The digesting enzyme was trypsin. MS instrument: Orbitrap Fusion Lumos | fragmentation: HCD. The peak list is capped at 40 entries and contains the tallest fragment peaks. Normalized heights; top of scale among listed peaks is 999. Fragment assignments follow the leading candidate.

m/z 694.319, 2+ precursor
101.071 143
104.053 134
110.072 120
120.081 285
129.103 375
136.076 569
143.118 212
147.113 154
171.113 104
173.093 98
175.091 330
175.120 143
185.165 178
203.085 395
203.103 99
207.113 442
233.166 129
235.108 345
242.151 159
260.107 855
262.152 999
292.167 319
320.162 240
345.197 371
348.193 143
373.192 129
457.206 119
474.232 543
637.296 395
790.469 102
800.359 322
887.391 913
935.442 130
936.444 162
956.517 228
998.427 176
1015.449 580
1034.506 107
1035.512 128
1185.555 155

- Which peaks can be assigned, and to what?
    175.120 y1
  262.152 y2
  474.232 y4
  637.296 y5
  800.359 y6
  887.391 y7
  1015.449 y8
  1185.555 y10
  203.085 b2
  260.107 b3
  373.192 b4
  457.206 y4-17
  998.427 y8-17
  175.091 a2
  345.197 a4
  143.118 int GL-28
  171.113 int GL
  242.151 int LQ
  101.071 Imm-Q
  104.053 Imm-M
  136.076 Imm-Y

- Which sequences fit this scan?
  MAGLQSYYPDSR
Match confidence: high, 99%

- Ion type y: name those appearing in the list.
  y1, y2, y4, y5, y6, y7, y8 and y10.

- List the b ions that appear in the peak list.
  b2, b3 and b4.

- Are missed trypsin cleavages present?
  None were missed.

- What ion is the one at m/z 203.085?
  m/z 203.085 is identified as b2, representing the first 2 residues (MA), charge 1+.